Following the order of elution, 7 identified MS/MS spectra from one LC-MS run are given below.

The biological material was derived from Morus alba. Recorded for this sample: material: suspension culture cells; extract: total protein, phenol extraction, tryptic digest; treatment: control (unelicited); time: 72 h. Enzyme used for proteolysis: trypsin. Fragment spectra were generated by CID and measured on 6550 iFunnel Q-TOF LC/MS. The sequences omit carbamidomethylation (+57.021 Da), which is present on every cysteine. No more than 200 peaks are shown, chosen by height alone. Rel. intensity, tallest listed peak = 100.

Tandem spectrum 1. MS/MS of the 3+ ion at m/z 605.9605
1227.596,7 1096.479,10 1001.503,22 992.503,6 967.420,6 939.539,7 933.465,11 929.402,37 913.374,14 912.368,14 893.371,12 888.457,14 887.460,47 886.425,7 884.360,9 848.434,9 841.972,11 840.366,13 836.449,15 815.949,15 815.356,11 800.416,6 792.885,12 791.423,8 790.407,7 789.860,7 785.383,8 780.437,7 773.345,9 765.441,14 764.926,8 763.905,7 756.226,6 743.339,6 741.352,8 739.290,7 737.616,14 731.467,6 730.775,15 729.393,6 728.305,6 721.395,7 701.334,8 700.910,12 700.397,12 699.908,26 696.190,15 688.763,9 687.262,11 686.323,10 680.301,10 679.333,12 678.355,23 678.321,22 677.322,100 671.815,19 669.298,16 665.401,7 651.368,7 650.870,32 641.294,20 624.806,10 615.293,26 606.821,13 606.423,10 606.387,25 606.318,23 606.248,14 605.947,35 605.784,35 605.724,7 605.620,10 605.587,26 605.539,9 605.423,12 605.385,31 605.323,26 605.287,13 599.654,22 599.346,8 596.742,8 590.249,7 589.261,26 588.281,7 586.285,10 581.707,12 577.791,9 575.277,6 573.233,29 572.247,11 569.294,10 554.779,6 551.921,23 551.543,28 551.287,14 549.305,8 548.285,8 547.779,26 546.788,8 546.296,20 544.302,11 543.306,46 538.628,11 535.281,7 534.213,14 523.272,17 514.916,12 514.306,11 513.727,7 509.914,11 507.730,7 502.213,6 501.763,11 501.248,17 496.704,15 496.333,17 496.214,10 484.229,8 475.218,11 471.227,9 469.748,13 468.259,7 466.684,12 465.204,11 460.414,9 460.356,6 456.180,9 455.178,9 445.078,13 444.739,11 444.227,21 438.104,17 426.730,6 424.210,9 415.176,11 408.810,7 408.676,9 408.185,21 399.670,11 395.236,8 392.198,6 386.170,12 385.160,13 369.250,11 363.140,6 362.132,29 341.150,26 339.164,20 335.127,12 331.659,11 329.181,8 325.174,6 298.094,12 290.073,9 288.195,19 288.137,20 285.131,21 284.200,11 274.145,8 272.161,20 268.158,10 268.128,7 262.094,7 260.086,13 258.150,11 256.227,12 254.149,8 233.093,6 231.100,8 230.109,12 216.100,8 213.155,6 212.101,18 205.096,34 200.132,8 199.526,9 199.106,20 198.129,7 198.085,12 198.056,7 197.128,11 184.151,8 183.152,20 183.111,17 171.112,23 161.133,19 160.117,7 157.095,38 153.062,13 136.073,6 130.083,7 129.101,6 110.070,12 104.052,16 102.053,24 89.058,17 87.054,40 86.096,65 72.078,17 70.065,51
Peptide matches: {"TMEINPENPIMEELR": "high"}
Mods: none; Matched intensity: 23%; From protein: Heat shock cognate protein 80 (L484_020213, W9RXY8); Order not shown by the fragments: T1-M2, P6-E7, M11-R15
Peak annotations:
| m/z | ion |
|---|---|
| 677.322 | y5 |
| 86.096 | immonium L/I |
| 70.065 | immonium P |
| 887.460 | y7 |
| 87.054 | immonium N |
| 929.402 | b8 |
| 205.096 | a2 |
| 362.132 | b3 |
| 589.261 | b5 |
| 102.053 | immonium E |
| 678.321 | y5+i |
| 1001.503 | y8 |
| 444.227 | y7(2+) |
| 339.164 | y5(2+) |
| 501.248 | y8(2+) |
| 104.052 | immonium M |
| 888.457 | y7+i |
| 913.374 | b8-NH3+i |
| 912.368 | b8-NH3 |
| 475.218 | b4 |
| 815.356 | b7 |
| 471.227 | internal-PIME |
| 790.407 | y6 |
| 1227.596 | y10 |
| 233.093 | b2 |

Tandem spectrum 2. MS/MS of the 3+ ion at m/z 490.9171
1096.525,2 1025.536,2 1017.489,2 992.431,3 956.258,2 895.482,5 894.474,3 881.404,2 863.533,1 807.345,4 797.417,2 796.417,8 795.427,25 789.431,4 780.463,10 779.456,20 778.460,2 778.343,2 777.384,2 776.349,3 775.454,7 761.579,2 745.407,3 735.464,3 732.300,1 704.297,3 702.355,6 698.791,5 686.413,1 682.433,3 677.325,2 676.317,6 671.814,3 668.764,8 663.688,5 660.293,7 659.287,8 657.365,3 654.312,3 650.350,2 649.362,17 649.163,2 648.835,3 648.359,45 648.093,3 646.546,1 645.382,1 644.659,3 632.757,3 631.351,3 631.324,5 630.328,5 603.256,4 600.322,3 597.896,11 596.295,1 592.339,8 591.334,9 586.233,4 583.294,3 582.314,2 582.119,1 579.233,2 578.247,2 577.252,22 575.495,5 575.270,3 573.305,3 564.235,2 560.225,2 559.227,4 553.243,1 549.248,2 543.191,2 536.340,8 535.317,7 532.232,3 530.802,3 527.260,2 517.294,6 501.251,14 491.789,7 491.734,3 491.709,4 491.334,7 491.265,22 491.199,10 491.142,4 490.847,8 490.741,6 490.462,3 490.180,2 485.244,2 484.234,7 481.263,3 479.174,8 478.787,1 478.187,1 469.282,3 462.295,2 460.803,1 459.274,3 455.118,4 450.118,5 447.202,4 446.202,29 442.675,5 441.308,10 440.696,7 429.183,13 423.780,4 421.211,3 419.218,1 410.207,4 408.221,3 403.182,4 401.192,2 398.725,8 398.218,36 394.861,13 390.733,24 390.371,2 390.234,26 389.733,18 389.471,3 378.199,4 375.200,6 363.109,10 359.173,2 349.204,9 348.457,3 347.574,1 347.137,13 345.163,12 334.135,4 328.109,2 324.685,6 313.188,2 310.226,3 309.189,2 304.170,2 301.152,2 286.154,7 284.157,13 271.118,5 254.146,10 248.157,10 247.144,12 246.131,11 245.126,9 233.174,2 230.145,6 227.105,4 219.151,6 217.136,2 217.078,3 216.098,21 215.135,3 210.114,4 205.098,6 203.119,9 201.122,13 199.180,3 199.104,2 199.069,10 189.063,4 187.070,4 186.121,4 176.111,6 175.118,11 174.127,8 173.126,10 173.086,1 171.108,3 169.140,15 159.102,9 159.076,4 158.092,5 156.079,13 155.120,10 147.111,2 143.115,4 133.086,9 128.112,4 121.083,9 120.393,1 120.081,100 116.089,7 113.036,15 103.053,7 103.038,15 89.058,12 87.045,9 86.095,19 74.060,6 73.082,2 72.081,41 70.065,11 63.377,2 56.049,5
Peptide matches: {"TNMVMVFGEITTK": "high"}
Mods: none; Matched intensity: 37%; Order not shown by the fragments: T1-N2
Peak annotations:
| m/z | ion |
|---|---|
| 120.081 | immonium F |
| 648.359 | y6 |
| 72.081 | immonium V |
| 398.218 | y7(2+) |
| 446.202 | b4 |
| 795.427 | y7 |
| 577.252 | b5 |
| 216.098 | b2 |
| 86.095 | immonium L/I |
| 649.362 | y6+i |
| 429.183 | b4-NH3 |
| 347.137 | b3 |
| 247.144 | internal-VF |
| 199.069 | b2-NH3 |
| 248.157 | y2 |
| 349.204 | y3 |
| 121.083 | immonium F+i |
| 591.334 | y5 |
| 659.287 | b6-NH3 |
| 676.317 | b6 |
| 324.685 | y6(2+) |
| 219.151 | internal-VF-CO |
| 205.098 | internal-FG |
| 74.060 | y1(2+) |
| 631.324 | y6-NH3 |
| 159.076 | internal-GE-CO |
| 559.227 | b5-H2O |
| 187.070 | internal-GE |
| 447.202 | b4+i |
| 992.431 | b9-NH3 |
| 462.295 | y4 |
| 677.325 | b6+i |
| 1025.536 | y9 |
| 147.111 | y1 |
| 485.244 | precursor-NH3(3+) |
| 419.218 | y11(3+) |

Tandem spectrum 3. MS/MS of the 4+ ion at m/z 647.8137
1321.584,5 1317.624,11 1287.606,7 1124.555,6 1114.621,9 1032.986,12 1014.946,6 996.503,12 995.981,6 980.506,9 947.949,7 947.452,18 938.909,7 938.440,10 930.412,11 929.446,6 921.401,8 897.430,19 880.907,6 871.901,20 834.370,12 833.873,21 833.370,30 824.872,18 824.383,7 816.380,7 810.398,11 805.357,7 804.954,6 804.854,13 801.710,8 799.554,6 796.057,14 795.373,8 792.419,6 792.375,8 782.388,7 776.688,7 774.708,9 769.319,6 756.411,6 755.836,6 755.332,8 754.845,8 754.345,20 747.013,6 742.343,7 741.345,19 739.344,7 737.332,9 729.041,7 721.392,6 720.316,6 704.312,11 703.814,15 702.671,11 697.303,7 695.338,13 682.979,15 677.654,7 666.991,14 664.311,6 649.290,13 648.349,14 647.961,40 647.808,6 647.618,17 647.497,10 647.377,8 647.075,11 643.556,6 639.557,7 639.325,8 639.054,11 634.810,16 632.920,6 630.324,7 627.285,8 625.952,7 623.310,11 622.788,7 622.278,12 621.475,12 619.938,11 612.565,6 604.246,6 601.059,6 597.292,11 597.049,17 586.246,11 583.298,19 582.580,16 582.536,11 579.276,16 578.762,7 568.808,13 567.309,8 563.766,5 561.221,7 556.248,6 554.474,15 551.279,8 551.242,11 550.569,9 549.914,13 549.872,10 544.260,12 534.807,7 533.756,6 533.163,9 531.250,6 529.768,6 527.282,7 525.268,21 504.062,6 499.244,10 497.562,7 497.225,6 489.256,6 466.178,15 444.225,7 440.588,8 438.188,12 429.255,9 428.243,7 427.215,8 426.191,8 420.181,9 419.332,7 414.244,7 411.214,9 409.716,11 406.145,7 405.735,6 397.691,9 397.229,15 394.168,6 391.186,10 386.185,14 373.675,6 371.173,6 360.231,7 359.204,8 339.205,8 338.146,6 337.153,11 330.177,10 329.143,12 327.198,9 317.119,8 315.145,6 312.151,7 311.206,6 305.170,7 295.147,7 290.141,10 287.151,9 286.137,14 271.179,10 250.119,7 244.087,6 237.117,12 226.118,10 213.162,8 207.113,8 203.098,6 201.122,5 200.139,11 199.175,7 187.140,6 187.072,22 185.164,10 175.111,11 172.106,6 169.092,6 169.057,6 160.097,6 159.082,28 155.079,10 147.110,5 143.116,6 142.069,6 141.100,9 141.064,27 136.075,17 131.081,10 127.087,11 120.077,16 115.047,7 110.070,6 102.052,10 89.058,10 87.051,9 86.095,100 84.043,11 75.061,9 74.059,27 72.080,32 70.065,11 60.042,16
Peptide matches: {"GEGPAIGIDLGTTYSCVGVWQHDR": "high"}
Mods: only the fixed ones; Matched intensity: 30%; Order not shown by the fragments: G1-E2, A5-I6, G7-D9, G18-V19, W20-H22, D23-R24
Peak annotations:
| m/z | ion |
|---|---|
| 86.095 | immonium L/I |
| 72.080 | immonium V |
| 833.370 | y14(2+) |
| 74.059 | immonium T |
| 187.072 | b2 |
| 525.268 | b6 |
| 833.873 | y14(2+)+i |
| 754.345 | y12(2+) |
| 897.430 | y7 |
| 741.345 | y5 |
| 824.872 | y14-NH3(2+) |
| 136.075 | immonium Y |
| 703.814 | y11(2+) |
| 386.185 | y9(3+) |
| 286.137 | internal-GID |
| 804.854 | y13(2+) |
| 996.503 | y8 |
| 622.278 | y10(2+) |
| 834.370 | y14(2+)+2i |
| 810.398 | b9 |
| 70.065 | immonium P |
| 704.312 | y11(2+)+i |
| 84.043 | immonium E-H2O |
| 938.440 | y16-H2O(2+) |
| 290.141 | y2 |
| 226.118 | internal-GPA |
| 980.506 | b11 |
| 754.845 | y12(2+)+i |
| 567.309 | internal-PAIGID |
| 792.375 | b9-H2O |
| 339.205 | internal-GPAI |
| 824.383 | y14-H2O(2+) |
| 805.357 | y13(2+)+i |
| 782.388 | y21(3+) |
| 578.762 | y9(2+) |
| 938.909 | y16-NH3(2+) |
| 742.343 | y5+i |
| 880.907 | y15-H2O(2+) |
| 643.556 | precursor-NH3(4+) |
| 371.173 | y5(2+) |
| 647.808 | precursor(4+) |
| 1124.555 | y20(2+) |
| 110.070 | immonium H |
| 394.168 | b5-H2O |

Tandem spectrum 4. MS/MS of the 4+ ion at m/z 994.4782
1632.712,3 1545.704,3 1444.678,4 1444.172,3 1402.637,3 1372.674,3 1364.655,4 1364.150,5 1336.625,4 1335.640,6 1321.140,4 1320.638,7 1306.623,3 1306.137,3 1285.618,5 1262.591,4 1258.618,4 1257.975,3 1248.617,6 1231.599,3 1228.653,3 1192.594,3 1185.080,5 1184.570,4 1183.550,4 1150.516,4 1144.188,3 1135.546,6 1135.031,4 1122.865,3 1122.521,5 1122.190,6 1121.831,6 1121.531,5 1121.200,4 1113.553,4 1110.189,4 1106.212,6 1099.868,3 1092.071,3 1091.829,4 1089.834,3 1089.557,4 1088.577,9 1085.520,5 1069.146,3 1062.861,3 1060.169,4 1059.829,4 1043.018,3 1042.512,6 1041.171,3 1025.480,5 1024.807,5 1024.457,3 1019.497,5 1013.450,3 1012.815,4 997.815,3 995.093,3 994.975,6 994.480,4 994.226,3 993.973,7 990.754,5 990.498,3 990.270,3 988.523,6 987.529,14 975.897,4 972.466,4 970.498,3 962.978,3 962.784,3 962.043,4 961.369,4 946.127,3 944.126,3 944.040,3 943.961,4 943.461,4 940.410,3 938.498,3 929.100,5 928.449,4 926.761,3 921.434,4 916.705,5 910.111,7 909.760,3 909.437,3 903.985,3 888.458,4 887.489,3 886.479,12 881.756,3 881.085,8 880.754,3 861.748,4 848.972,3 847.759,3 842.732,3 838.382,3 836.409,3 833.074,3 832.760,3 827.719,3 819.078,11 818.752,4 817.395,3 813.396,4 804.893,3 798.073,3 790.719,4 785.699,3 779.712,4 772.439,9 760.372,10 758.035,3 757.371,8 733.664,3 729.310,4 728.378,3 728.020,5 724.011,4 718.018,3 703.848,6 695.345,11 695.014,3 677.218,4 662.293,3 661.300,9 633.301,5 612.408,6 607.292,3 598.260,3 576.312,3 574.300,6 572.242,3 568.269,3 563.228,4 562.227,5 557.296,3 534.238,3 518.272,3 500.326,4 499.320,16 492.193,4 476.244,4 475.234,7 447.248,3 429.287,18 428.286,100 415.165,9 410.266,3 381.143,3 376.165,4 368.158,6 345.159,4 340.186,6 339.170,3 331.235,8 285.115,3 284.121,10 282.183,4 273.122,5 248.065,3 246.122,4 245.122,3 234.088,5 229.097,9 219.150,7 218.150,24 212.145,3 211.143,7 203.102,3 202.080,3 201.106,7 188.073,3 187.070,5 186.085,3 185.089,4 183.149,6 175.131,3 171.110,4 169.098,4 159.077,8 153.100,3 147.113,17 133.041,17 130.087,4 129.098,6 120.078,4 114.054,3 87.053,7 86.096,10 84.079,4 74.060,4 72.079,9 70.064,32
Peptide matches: {"DAPMFVVGVNEHEYKPELNVVSNASCTTNCLAPLAK": "high"}
Mods: only the fixed ones; Matched intensity: 50%; From protein: Glyceraldehyde-3-phosphate dehydrogenase (L484_006912, W9SF99); Order not shown by the fragments: D1-A2, V9-N19
Peak annotations:
| m/z | ion |
|---|---|
| 428.286 | y4 |
| 70.064 | immonium P |
| 218.150 | y2 |
| 429.287 | y4+i |
| 133.041 | immonium C(cam) |
| 147.113 | y1 |
| 499.320 | y5 |
| 987.529 | y9 |
| 886.479 | y8 |
| 819.078 | b22(3+) |
| 284.121 | b3 |
| 760.372 | b7 |
| 86.096 | immonium L/I |
| 661.300 | b6 |
| 772.439 | y7 |
| 1088.577 | y10 |
| 415.165 | b4 |
| 72.079 | immonium V |
| 159.077 | a2 |
| 331.235 | y3 |
| 211.143 | internal-PL |
| 1320.638 | b24(2+) |
| 475.234 | internal-PMFV |
| 340.186 | internal-PEL |
| 1248.617 | y11 |
| 612.408 | y6 |
| 183.149 | internal-PL-CO |
| 1335.640 | y12 |
| 1121.831 | b30(3+) |
| 703.848 | y13(2+) |
| 562.227 | b5 |
| 1019.497 | b18-H2O(2+) |
| 1364.150 | b25(2+) |
| 1185.080 | b21(2+)+i |
| 187.070 | b2 |
| 1085.520 | b19(2+) |
| 282.183 | internal-LAP |
| 500.326 | y5+i |
| 1364.655 | b25(2+)+i |
| 994.480 | precursor(4+) |
| 1444.678 | b26(2+)+i |
| 724.011 | b19(3+) |
| 1184.570 | b21(2+) |
| 130.087 | y1-NH3 |
| 563.228 | b5+i |
| 169.098 | internal-AP |
| 1321.140 | b24(2+)+i |
| 120.078 | immonium F |
| 345.159 | internal-CLA |
| 1135.031 | b20(2+) |
| 74.060 | y1(2+) |
| 970.498 | y9-NH3 |
| 534.238 | a5 |
| 1444.172 | b26(2+) |
| 202.080 | internal-SN |
| 887.489 | y8+i |
| 1231.599 | y11-NH3 |
| 203.102 | internal-TT |
| 817.395 | b8 |
| 880.754 | b24(3+) |
| 909.760 | b25(3+) |

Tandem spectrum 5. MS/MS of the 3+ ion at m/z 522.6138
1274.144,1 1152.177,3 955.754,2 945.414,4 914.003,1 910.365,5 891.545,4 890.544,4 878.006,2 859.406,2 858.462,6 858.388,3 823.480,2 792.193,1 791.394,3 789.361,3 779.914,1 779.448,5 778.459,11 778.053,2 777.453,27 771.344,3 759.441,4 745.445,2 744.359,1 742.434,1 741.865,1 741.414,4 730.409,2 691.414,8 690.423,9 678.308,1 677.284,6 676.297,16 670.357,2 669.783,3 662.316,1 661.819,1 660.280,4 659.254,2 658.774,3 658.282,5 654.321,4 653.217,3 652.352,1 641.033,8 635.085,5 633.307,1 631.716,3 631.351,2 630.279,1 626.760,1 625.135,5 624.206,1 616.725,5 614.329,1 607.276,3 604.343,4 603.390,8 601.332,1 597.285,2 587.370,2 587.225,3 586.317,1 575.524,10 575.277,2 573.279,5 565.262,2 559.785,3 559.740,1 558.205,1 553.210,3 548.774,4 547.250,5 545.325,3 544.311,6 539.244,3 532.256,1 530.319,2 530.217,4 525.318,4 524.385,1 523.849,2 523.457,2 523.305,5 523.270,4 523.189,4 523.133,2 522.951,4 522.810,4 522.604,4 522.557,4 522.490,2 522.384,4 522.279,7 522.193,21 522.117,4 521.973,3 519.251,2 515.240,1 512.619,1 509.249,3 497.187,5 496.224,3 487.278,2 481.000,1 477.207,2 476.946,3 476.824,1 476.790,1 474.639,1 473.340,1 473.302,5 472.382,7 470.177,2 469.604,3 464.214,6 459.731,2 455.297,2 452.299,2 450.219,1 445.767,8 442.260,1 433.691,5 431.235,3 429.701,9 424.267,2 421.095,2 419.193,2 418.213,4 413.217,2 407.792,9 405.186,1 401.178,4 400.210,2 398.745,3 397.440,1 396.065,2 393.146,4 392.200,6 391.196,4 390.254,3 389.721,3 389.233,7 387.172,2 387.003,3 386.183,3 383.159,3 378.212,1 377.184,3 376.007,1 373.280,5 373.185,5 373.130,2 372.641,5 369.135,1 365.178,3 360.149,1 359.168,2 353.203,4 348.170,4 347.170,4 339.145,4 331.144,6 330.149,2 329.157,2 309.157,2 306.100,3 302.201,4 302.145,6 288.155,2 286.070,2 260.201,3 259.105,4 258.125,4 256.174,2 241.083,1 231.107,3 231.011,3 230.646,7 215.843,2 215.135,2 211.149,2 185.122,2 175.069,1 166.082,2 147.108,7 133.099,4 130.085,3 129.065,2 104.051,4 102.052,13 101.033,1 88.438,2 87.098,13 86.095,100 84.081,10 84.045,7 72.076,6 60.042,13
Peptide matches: {"QFAAEEISSMVLIK": "high"}
Mods: none; Matched intensity: 36%; Order not shown by the fragments: Q1-A3, M10-V11, I13-K14
Peak annotations:
| m/z | ion |
|---|---|
| 86.095 | immonium L/I |
| 777.453 | y7 |
| 676.297 | b6 |
| 87.098 | immonium L/I+i |
| 778.459 | y7+i |
| 84.081 | immonium K-NH3 |
| 690.423 | y6 |
| 445.767 | y8(2+) |
| 603.390 | y5 |
| 389.233 | y7(2+) |
| 84.045 | immonium E-H2O |
| 658.282 | b6-H2O |
| 373.280 | y3 |
| 547.250 | b5 |
| 104.051 | immonium M |
| 259.105 | b2-NH3 |
| 258.125 | b2-H2O |
| 347.170 | b3 |
| 418.213 | b4 |
| 401.178 | b4-NH3 |
| 530.217 | b5-NH3 |
| 945.414 | b9-H2O |
| 302.201 | y5(2+) |
| 891.545 | y8+i |
| 759.441 | y7-H2O |
| 890.544 | y8 |
| 260.201 | y2 |
| 130.085 | y1-NH3 |
| 858.388 | b8-H2O |
| 431.235 | internal-SMVL |
| 330.149 | b3-NH3 |
| 288.155 | internal-ISS |
| 419.193 | internal-FAAE |
| 329.157 | b3-H2O |
| 601.332 | y11-H2O(2+) |

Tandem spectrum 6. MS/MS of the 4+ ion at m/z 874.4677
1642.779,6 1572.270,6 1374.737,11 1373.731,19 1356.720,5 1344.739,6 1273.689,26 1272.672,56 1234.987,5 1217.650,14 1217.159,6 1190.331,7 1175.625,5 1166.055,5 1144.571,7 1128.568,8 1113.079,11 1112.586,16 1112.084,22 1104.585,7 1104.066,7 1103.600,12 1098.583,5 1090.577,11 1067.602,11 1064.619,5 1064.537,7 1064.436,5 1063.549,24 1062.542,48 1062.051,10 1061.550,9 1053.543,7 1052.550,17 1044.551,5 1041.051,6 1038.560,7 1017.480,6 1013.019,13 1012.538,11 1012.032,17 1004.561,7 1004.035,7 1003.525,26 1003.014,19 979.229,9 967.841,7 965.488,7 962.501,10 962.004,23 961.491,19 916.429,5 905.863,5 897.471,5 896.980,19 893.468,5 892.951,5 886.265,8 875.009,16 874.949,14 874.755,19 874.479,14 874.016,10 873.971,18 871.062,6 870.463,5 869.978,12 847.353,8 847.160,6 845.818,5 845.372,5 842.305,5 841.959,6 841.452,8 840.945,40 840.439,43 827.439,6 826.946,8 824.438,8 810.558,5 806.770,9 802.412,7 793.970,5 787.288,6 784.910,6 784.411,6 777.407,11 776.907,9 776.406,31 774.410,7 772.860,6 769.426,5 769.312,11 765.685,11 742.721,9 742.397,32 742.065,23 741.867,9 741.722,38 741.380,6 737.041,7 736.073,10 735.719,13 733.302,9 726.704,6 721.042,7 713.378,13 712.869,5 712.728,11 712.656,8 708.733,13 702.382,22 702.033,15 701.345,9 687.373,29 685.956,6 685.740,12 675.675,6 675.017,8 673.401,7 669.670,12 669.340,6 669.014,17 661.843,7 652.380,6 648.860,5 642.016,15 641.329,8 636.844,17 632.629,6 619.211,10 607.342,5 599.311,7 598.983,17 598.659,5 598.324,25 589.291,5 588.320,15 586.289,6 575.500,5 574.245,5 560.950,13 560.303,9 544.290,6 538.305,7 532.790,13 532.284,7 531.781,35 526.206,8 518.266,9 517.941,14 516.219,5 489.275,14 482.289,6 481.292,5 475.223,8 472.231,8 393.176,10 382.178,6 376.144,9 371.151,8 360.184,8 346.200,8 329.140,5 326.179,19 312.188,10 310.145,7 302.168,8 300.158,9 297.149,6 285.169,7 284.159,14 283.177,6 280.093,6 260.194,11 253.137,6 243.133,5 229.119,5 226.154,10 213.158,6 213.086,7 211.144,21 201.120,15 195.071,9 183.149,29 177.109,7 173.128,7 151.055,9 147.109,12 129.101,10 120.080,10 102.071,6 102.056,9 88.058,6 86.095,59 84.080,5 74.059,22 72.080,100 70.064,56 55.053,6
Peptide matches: {"RQPVGPKPGFMVEGAQLETVTPIPYDVVNDLK": "fairly high"}
Mods: none; Matched intensity: 50%; From protein: 60S ribosomal protein L21-2 (L484_007317, W9RQ16); Order not shown by the fragments: R1-Q2, P6-F10, V12-A15, Y25-V28, N29-D30
Peak annotations:
| m/z | ion |
|---|---|
| 72.080 | immonium V |
| 86.095 | immonium L/I |
| 70.064 | immonium P |
| 1272.672 | y11 |
| 1062.542 | y9 |
| 840.439 | b16(2+) |
| 840.945 | b16(2+)+i |
| 741.722 | b21(3+) |
| 531.781 | y9(2+) |
| 776.406 | b15(2+) |
| 183.149 | internal-PI-CO |
| 687.373 | y12(2+) |
| 1003.525 | b19-NH3(2+) |
| 598.324 | b11(2+) |
| 1063.549 | y9+i |
| 74.059 | y1(2+) |
| 1112.084 | b21(2+) |
| 211.144 | internal-PI |
| 1003.014 | b19-H2O(2+) |
| 896.980 | b17(2+) |
| 1373.731 | y12 |
| 961.491 | b18(2+) |
| 1052.550 | b20-H2O(2+) |
| 1012.032 | b19(2+) |
| 636.844 | y11(2+) |
| 1112.586 | b21(2+)+i |
| 588.320 | y10(2+) |
| 1217.650 | b23(2+)+i |
| 517.941 | b15(3+) |
| 489.275 | y4 |
| 869.978 | precursor-H2O(4+) |
| 1113.079 | b21(2+)+2i |
| 777.407 | b15(2+)+2i |
| 1374.737 | y12+i |
| 260.194 | y2 |
| 1012.538 | b19(2+)+i |
| 120.080 | immonium F |
| 1062.051 | b20(2+)+i |
| 129.101 | y1-H2O |
| 226.154 | internal-PK |
| 102.056 | immonium E |
| 1061.550 | b20(2+) |
| 776.907 | b15(2+)+i |
| 675.017 | b19(3+) |
| 641.329 | b18(3+) |
| 472.231 | y4-NH3 |
| 841.452 | b16(2+)+2i |
| 965.488 | y8 |
| 1004.035 | b19-NH3(2+)+i |
| 285.169 | b2 |
| 1038.560 | y29(3+) |
| 532.284 | y9(2+)+i |
| 538.305 | b5 |
| 784.411 | y7-H2O |
| 586.289 | internal-PIPYD |
| 1217.159 | b23(2+) |
| 841.959 | b16(2+)+3i |
| 283.177 | internal-GPK |
| 1064.619 | b10 |
| 243.133 | internal-LE |
| 84.080 | immonium K-NH3 |
| 481.292 | b4 |
| 1175.625 | y10 |
| 1356.720 | y12-NH3 |
| 1044.551 | y9-H2O |
| 229.119 | internal-VE |

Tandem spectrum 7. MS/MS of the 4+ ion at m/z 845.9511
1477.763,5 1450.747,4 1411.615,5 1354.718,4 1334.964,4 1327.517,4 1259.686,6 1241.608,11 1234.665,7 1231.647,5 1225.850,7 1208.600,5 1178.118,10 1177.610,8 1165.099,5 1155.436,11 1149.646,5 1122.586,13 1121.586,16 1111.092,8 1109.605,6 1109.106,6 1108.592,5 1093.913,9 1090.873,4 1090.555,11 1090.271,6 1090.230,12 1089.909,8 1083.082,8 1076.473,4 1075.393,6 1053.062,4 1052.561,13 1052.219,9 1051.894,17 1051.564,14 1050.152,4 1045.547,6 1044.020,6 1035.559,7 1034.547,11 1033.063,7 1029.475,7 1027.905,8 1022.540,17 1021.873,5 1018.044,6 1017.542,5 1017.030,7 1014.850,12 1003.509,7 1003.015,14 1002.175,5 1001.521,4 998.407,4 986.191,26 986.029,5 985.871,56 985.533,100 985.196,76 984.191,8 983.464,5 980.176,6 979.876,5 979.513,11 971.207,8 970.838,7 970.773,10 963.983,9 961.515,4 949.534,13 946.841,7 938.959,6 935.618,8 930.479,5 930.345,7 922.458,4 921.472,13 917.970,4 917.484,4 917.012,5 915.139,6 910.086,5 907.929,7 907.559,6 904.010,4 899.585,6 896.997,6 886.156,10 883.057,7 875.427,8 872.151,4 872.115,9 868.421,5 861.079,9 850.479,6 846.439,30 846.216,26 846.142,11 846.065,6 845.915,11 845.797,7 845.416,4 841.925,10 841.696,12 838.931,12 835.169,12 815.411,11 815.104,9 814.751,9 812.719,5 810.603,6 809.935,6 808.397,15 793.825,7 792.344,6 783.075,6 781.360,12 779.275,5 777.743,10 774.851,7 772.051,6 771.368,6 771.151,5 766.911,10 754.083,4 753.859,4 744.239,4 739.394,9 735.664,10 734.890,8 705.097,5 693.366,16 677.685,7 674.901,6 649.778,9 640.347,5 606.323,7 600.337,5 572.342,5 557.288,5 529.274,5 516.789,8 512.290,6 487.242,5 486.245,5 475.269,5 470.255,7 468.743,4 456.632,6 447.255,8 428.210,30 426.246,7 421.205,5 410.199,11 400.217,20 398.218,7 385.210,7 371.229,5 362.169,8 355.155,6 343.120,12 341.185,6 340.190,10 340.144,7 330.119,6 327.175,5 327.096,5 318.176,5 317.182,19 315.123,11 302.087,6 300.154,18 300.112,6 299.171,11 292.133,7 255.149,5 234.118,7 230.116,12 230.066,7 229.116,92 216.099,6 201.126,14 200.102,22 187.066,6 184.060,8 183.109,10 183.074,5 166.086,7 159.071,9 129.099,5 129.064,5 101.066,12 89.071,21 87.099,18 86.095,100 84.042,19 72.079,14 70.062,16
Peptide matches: {"LDAQPELFIHIVPDKTNNTLSIIDSGIGMTK": "fairly high"}
Mods: none; Matched intensity: 41%; From protein: Heat shock cognate protein 80 (L484_020213, W9RXY8); Order not shown by the fragments: P5-L7, F8-I9, H10-V12, P13-T19, G26-G28, M29-K31
Peak annotations:
| m/z | ion |
|---|---|
| 86.095 | immonium L/I |
| 985.533 | y27(3+)+i |
| 229.116 | b2 |
| 985.196 | y27(3+) |
| 985.871 | y27(3+)+2i |
| 428.210 | b4 |
| 200.102 | internal-AQ |
| 400.217 | a4 |
| 300.154 | b3 |
| 87.099 | immonium L/I+i |
| 1051.894 | y29(3+)+i |
| 70.062 | immonium P |
| 1121.586 | y11 |
| 693.366 | y7 |
| 808.397 | y8 |
| 201.126 | a2 |
| 72.079 | immonium V |
| 1003.015 | y19(2+) |
| 1051.564 | y29(3+) |
| 921.472 | y9 |
| 1122.586 | y11+i |
| 841.696 | precursor-NH3(4+) |
| 410.199 | b4-H2O |
| 1034.547 | y10 |
| 1178.118 | y22(2+)+i |
| 872.115 | y24(3+) |
| 1177.610 | y22(2+) |
| 362.169 | y3-NH3 |
| 1089.909 | y30(3+) |
| 1003.509 | y19(2+)+i |
| 606.323 | y6 |
| 398.218 | internal-FIH |
| 1234.665 | y12 |
| 1035.559 | y10+i |
| 783.075 | b21(3+) |
| 1044.020 | y20-NH3(2+) |
| 216.099 | internal-TN |
| 1259.686 | b11-H2O |
| 1165.099 | b21-H2O(2+) |
| 600.337 | internal-PELFI |
| 1001.521 | b28(3+) |